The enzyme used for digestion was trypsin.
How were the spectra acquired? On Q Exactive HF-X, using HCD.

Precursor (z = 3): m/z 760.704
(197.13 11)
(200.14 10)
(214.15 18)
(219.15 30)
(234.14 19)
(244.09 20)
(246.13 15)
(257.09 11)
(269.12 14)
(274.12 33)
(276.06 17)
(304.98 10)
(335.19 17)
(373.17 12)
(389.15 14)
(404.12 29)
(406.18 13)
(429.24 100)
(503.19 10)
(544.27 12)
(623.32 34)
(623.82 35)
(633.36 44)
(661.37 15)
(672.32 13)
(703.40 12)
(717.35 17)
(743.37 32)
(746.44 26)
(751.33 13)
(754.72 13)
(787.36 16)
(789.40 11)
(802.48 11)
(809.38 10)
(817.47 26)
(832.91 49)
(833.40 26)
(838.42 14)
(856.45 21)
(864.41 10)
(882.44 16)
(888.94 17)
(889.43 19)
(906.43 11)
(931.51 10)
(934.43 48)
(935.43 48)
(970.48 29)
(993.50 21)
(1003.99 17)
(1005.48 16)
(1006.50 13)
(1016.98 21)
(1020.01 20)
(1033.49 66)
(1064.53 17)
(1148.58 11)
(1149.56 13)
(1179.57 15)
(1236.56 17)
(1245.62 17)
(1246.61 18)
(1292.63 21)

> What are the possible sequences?
* IC[+57.0215]DQVSDAVLDAHLAQDPNAK	secure, 99%

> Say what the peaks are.
y2-H2O 200.14
a2 246.13
b2 274.12
int(VSDA) 373.17
b3 389.15
int(C[+57.0215]DQ) 404.12
y4 429.24
int(C[+57.0215]DQV) 503.19
y5 544.27
y6 672.32
y7 743.37
y15^2 789.40
y16^2 832.91
y8 856.45
y17^2 882.44
y9 993.50
y19^2 1003.99
y10 1064.53
y11 1179.57

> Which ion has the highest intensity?
At m/z 429.24: y4, corresponding to the last 4 residues (PNAK), charge 1+.

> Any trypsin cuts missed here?
No site was missed.

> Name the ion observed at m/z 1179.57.
m/z 1179.57, ion y11, the last 11 residues (DAHLAQDPNAK), charge 1+.